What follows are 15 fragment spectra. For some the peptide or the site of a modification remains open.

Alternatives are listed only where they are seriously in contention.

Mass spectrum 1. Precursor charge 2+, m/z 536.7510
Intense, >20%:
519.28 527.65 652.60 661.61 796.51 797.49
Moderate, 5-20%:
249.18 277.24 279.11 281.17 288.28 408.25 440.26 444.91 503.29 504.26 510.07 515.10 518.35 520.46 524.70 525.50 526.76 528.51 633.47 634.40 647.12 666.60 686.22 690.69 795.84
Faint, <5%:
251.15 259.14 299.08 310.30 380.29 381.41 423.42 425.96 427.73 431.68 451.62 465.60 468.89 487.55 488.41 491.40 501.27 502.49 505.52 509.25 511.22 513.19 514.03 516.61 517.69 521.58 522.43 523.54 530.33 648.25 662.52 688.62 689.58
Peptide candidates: unidentified

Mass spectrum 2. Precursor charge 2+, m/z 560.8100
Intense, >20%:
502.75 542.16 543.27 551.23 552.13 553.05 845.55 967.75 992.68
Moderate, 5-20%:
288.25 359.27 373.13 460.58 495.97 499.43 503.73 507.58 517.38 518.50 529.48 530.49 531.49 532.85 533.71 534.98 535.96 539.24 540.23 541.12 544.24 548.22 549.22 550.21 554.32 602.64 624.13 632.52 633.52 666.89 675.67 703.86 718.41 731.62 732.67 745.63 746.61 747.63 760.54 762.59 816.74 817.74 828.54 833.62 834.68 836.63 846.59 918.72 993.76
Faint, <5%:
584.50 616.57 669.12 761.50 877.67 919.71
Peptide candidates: not identified

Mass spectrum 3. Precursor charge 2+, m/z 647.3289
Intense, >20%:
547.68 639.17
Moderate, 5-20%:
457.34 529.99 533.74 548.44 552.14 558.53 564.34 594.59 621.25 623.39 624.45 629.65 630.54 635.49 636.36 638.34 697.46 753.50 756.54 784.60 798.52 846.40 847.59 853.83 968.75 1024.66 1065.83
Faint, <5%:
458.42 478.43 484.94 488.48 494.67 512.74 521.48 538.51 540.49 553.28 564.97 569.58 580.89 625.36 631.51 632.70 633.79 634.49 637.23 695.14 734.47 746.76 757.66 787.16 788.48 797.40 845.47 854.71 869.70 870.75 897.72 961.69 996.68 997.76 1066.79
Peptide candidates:
1. EAPPTYFQVNK - 0.35
Peak labels:
547.68: y9^2
635.49: y5
638.34: parent-H2O^2
639.17: parent-NH3^2
798.52: y6

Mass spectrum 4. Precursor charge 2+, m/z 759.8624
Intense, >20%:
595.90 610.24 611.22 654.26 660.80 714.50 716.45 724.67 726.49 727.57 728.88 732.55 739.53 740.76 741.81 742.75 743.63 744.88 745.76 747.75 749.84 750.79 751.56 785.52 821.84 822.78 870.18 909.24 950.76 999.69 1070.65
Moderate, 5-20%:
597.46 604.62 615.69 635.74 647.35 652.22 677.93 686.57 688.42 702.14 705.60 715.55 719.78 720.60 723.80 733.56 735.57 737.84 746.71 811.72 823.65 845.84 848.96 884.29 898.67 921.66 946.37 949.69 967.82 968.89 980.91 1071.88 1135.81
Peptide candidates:
1. YEGVATLADFMSSK - 0.60
Peak labels:
714.50: y6
716.45: b7-H2O
750.79: parent-H2O^2
785.52: y7
898.67: y8
999.69: y9
1070.65: y10

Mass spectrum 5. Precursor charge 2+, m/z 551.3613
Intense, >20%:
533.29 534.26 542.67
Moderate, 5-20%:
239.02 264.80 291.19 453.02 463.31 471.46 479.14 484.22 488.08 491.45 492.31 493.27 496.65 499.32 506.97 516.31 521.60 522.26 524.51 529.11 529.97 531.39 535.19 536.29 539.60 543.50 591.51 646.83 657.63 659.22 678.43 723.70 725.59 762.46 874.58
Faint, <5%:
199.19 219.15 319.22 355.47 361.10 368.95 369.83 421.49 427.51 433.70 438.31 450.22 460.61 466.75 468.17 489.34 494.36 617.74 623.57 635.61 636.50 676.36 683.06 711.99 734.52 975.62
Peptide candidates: none found

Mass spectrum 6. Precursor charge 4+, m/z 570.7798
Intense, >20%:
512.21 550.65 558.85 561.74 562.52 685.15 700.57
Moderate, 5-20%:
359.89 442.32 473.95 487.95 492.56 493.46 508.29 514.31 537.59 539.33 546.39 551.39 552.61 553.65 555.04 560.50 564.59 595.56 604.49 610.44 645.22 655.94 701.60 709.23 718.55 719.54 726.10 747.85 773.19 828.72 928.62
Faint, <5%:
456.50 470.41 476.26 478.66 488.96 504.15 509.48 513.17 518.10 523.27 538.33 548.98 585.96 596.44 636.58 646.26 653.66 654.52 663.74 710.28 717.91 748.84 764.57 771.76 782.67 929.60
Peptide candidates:
1. EVSHEWSHVNTQKPIWM(+15.99)R - 0.95
Elemental formula: C101H150N30O29S
Monoisotopic mass: 2279.0906 Da
Backbone bonds with an ion: 4 of 17
Residues whose order the peaks leave open: E1-S3, H4-V9, N10-K13, P14-I15, W16-R18
Peak labels:
359.89: y5^2
487.95: y7^2 or b8-H2O^2
508.29: y3
509.48: y3 M+1
595.56: y9^2
655.94: y15^3

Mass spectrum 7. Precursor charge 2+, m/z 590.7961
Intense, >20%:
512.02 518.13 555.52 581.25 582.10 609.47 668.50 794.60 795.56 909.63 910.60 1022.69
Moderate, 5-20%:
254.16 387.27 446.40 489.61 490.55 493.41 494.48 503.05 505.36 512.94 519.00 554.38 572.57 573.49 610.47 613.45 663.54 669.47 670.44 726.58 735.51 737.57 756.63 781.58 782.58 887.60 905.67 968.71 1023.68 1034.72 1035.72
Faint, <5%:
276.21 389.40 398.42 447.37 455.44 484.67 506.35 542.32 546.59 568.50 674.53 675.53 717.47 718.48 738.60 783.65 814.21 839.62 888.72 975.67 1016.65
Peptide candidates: none found

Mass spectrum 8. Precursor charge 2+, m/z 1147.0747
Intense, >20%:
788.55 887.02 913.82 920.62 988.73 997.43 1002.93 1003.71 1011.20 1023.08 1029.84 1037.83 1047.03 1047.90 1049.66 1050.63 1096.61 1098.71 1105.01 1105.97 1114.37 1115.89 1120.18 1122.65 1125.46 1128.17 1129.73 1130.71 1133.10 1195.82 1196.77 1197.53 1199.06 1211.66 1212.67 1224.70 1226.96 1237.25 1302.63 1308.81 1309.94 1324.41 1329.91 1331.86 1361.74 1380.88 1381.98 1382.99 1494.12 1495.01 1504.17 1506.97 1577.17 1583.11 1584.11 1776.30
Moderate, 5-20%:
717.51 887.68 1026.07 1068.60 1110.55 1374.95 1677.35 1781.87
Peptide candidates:
1. IDGQWSILALM(+15.99)GGFAVVDDNR - 0.45
Peak labels:
717.51: y6
788.55: y7
913.82: b8
1049.66: y10
1050.63: y10 M+1
1196.77: y11
1309.94: y12
1380.88: y13
1494.12: y14
1495.01: y14 M+1

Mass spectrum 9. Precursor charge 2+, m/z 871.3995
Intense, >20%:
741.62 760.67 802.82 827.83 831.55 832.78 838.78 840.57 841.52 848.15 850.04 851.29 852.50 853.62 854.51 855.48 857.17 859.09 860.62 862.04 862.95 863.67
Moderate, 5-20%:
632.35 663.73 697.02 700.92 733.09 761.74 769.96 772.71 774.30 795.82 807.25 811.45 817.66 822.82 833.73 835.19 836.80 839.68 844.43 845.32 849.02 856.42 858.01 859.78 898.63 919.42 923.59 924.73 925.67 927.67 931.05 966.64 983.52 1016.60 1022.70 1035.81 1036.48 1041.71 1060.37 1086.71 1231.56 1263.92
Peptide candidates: no confident match

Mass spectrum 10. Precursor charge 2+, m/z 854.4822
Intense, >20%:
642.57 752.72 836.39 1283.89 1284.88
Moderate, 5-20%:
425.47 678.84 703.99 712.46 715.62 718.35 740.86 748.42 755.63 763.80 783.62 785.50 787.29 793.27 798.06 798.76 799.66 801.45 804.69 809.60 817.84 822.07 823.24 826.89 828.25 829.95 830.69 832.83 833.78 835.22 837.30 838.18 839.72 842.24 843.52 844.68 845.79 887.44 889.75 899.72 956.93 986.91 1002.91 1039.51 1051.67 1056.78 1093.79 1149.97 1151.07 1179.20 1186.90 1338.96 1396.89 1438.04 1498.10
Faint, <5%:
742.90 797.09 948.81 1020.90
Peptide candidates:
1. LPTLPPTLEGVVSQEK - 0.35
Peak labels:
425.47: b4
642.57: y12^2
798.06: y15^2
845.79: parent-H2O^2
1186.90: y11
1283.89: y12
1284.88: y12 M+1
1396.89: y13

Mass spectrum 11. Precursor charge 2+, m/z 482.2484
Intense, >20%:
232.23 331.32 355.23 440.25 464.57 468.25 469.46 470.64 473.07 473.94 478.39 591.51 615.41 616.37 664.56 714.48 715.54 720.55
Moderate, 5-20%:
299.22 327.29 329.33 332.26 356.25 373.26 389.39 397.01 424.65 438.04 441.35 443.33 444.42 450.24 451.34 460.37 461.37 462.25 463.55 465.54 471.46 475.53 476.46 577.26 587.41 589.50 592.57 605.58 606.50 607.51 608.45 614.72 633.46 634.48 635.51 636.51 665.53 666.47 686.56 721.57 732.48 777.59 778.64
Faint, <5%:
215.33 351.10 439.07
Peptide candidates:
1. ENIIFDGR - 0.35
Peak labels:
232.23: y2
473.07: parent-H2O^2
607.51: y5
714.48: b6-H2O
715.54: b6-H2O M+1
720.55: y6
721.57: y6 M+1
732.48: b6

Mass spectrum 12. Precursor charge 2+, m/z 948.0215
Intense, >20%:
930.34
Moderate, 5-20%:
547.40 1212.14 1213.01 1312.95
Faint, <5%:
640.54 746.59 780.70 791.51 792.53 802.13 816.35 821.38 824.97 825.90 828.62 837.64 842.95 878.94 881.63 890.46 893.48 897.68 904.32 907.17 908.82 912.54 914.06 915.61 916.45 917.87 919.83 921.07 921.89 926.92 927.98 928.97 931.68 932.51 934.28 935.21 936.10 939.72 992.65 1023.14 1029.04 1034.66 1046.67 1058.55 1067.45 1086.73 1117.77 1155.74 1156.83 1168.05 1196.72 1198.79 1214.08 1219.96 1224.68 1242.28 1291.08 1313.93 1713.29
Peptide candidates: no peptide assigned

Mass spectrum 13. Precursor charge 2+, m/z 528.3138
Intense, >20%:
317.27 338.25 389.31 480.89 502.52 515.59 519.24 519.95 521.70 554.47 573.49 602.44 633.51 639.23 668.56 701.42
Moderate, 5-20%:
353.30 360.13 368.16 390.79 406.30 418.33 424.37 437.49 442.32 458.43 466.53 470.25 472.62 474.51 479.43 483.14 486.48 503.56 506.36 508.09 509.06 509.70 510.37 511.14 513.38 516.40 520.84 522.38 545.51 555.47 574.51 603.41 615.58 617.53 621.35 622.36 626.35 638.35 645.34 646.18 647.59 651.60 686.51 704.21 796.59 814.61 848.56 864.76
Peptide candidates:
1. QLQIDLLGR - 0.40
Peak labels:
353.30: b3-NH3
458.43: y4
483.14: b4
519.24: parent-H2O^2
573.49: y5
686.51: y6
814.61: y7

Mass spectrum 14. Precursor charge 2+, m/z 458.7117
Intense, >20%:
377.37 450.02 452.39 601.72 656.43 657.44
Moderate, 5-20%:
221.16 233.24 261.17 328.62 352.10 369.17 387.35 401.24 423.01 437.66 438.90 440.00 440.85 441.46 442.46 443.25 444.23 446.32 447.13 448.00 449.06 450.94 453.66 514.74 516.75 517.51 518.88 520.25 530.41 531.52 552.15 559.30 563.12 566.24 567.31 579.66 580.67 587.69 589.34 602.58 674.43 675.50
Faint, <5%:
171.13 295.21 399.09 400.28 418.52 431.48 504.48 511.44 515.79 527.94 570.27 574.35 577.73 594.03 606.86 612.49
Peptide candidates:
1. YPPGDPDR - 0.45
Peak labels:
233.24: a2
261.17: b2
377.37: y7^2
387.35: y3
450.02: parent-H2O^2
530.41: b5
559.30: y5
656.43: y6
657.44: y6 M+1

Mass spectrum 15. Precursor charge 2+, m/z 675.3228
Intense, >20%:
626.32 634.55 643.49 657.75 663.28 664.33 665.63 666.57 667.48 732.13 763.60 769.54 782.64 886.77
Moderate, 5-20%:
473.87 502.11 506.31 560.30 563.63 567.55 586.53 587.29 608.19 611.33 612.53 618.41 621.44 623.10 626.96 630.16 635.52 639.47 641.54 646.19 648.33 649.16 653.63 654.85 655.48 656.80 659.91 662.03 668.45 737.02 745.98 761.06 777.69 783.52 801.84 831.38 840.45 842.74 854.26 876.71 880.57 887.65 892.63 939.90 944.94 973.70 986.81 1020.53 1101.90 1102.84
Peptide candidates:
1. ESLQEEQM(+15.99)LAR - 0.60
Peak labels:
506.31: y4
567.55: y9^2
634.55: y5
635.52: y5 M+1
666.57: parent-H2O^2
763.60: y6
892.63: y7
1020.53: y8

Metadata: The sample comes from Selaginella moellendorffii. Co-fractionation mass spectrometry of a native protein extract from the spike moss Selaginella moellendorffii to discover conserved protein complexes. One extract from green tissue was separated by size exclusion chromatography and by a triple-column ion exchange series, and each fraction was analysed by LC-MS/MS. Enzyme: trypsin. Run on Orbitrap Fusion Lumos. Fragments were measured at unit resolution, so match them within 0.5 m/z.